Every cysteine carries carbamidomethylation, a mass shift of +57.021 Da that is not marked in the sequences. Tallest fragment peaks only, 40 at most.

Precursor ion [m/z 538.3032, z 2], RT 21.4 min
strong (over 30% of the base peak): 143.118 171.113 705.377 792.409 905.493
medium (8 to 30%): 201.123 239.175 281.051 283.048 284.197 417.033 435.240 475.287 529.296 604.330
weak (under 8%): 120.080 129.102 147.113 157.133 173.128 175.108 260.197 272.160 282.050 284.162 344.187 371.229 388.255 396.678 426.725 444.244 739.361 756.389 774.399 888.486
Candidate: GLLSTESGALK 99%
Chemical formula: C46H82N12O17; Theoretical neutral mass: 1074.5921 Da; Cleavages seen: 8 of 10; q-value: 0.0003; Residues the ladder does not order: G1-L2, G8-A9
Ions assigned: y1 at 147.11, y2 at 260.20, y4 at 388.26, y5 at 475.29, y6 at 604.33, y7 at 705.38, y8 at 792.41, y9 at 905.49, b2 at 171.11, b3 at 284.20, b4 at 371.23, y1-H2O at 129.10, y7-H2O(2+) at 344.19, y8-H2O at 774.40, y9-H2O(2+) at 444.24, a2 at 143.12, precursor-H2O(2+) at 529.30, internal-LS-CO at 173.13, internal-LS at 201.12

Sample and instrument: The sample: material: biological traces on historical clothing; extract: SDS-PAGE single band, trypsin digest. For digestion, trypsin was used. Which instrument? Orbitrap Astral.